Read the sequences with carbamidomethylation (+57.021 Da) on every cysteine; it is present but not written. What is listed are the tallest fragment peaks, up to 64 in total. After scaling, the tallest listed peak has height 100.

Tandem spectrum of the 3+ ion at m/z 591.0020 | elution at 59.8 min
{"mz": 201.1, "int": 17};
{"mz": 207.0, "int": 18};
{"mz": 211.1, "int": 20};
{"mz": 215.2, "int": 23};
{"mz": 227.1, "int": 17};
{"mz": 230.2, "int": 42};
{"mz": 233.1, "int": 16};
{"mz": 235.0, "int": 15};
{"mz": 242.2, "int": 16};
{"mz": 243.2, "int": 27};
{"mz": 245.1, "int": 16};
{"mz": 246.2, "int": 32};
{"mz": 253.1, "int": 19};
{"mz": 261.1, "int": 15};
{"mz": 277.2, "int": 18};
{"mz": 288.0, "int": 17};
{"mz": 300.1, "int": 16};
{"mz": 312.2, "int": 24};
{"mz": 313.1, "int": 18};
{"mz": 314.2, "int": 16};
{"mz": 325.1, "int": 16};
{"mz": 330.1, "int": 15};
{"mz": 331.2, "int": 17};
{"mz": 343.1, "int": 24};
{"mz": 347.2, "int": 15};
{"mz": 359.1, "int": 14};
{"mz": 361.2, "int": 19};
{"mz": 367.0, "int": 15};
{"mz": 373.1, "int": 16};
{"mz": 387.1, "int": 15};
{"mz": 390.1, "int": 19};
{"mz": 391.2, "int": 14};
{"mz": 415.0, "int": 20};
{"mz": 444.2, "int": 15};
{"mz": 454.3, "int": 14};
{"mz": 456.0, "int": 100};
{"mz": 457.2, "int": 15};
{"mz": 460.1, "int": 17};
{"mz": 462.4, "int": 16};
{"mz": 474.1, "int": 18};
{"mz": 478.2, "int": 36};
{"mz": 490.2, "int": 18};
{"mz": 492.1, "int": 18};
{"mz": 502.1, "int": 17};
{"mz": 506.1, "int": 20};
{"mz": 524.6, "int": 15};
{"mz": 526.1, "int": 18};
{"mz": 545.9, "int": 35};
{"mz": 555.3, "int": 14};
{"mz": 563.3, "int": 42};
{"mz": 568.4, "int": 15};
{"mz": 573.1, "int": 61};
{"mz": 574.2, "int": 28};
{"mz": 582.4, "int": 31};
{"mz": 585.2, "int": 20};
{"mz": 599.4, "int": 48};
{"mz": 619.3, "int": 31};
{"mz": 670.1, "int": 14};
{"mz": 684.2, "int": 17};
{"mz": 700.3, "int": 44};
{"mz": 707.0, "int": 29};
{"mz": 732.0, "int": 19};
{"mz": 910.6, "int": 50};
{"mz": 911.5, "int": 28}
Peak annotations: 373.1 [y3 +LIK]; 599.4 [y5 +PE]; 700.3 [y6 +T]; 910.6 [y8 +PL]; 456.0 [y8++]; 230.2 [b2 +TQ]; 343.1 [b3 +I]; 490.2 [b4 +F]; 619.3 [b5 +E]; 242.2 [y2-H2O]; 582.4 [y5-NH3]; 585.2 [parent-H2O+++]; 911.5 [y8 isotope]
Proposed sequence: TQIFELEPLTPELIK (prob. 99%)
Molecular formula: C83H135N17O25; Calculated mass: 1769.9815 Da; Precursor error: +1.5 ppm; Share of listed intensity explained: 32%; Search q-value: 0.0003; Protein match: Replication-associated recombination protein A (rarA, O34528); Position in protein: 141-155; Species: Bacillus subtilis

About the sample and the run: The biological material was derived from Bacillus subtilis subsp. subtilis NCIB 3610 = ATCC 6051 = DSM 10. Experimental condition: strain: NCIB 3610; material: pellicle biofilm cells; time: 32 h. The peptides result from digestion with trypsin. The technique used to fragment the peptides was HCD. Fragment m/z values are accurate only to about 0.5.